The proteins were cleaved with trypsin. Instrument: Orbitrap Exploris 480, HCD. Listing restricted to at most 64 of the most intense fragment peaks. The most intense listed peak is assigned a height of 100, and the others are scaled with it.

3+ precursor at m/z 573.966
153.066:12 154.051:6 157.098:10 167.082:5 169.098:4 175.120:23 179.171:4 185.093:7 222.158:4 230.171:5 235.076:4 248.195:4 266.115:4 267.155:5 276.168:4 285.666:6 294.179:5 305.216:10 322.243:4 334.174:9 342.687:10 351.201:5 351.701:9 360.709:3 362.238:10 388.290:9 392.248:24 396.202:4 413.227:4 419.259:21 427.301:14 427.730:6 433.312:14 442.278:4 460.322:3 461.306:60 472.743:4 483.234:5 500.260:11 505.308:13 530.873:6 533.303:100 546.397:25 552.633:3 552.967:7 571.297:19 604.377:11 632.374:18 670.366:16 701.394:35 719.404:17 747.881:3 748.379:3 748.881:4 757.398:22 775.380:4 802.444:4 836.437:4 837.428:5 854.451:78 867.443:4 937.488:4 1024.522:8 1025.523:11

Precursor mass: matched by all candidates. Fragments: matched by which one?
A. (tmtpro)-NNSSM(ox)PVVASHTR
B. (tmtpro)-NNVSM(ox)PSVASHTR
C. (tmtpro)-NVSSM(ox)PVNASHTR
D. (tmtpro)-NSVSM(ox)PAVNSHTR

(tmtpro)-NNVSM(ox)PSVASHTR, option B. Ion types: b and y; matched: 8 for A, 13 for B, 6 for C and 5 for D.

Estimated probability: 0.99
Identified fragments: y(1) at 175.120; y(2) at 276.168; y(3) at 413.227; y(4) at 500.260; y(5) at 571.297; y(6) at 670.366; y(7) at 757.398; y(8) at 854.451; y(8)²⁺ at 427.730; b(1) at 419.259; b(2) at 533.303; b(3) at 632.374; b(4) at 719.404; y(3)-NH3 at 396.202; y(4)-NH3 at 483.234; y(8)-H2O at 836.437; y(8)-NH3 at 837.428; y(9)-CH4SO at 937.488; y(10)-CH4SO at 1024.522; b(4)-H2O at 701.394; b(5)-CH4SO at 802.444; a(2) at 505.308; a(3) at 604.377; p-CH4SO³⁺ at 552.633; internal PS-CO at 157.098; internal PS-H2O at 167.082; internal PS at 185.093; internal SM(ox) at 235.076; whole tag at 305.216